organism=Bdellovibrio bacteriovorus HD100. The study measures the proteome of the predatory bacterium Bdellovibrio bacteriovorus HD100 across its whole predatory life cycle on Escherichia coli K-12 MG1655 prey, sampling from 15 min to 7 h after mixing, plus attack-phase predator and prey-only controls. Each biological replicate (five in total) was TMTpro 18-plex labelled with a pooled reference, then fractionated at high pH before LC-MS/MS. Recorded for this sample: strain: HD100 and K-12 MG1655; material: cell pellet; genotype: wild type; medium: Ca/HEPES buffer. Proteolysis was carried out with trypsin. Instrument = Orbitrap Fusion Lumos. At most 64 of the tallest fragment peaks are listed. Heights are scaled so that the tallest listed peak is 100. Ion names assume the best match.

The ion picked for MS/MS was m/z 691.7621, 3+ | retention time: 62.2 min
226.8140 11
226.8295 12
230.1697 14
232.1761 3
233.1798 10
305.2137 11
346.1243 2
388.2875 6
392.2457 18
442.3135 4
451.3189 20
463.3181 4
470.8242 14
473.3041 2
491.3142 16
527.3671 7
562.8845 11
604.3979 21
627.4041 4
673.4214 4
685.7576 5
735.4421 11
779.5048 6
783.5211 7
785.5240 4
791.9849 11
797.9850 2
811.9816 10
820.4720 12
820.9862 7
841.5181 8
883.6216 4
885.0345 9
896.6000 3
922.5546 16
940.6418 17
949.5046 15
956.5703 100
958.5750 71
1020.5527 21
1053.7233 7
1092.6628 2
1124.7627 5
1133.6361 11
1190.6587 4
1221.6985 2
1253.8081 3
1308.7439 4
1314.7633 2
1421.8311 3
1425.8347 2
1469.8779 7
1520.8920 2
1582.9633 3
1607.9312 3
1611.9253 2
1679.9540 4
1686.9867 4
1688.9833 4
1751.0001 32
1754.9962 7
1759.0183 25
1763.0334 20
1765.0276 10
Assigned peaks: y1 +K[+304.2071] = 451.32, y2 +K[+304.2071] = 883.62, y2²⁺ = 442.31, y3 +G = 940.64, y3²⁺ = 470.82, y4 +L = 1053.72, y4²⁺ = 527.37, y5 +A = 1124.76, y5²⁺ = 562.88, y6 +E = 1253.81, y6²⁺ = 627.40, y8 +SE = 1469.88, y8²⁺ = 735.44, y9 +L = 1582.96, y9²⁺ = 791.98, y10²⁺ +V = 841.52, b1 +[+304.2071]-S = 392.25, b2 +V = 491.31, b3 +L = 604.40, b5 +SE = 820.47, b7 +EA = 1020.55, b8 +L = 1133.64, b9 +G = 1190.66, b10²⁺ +K[+304.2071] = 811.98, b2-H2O = 473.30, b4-H2O = 673.42, a2 = 463.32, p-H2O³⁺ = 685.76, internal-SEE = 346.12, intact tag = 305.21
Plausible peptides:
* [+304.2071]-SVLSEEALGK[+304.2071]K[+304.2071] (confidence 0.99)
Modified residues: a TMTpro tag on the N-terminus, a TMTpro tag on K10 and a TMTpro tag on K11
Elemental formula: C74[13C]21H164N16[15N]6O27
Matched intensity: 40%
Backbone bonds with an ion: 9 of 10
Taxon: Bdellovibrio bacteriovorus
Residues whose order the peaks leave open: S4-E5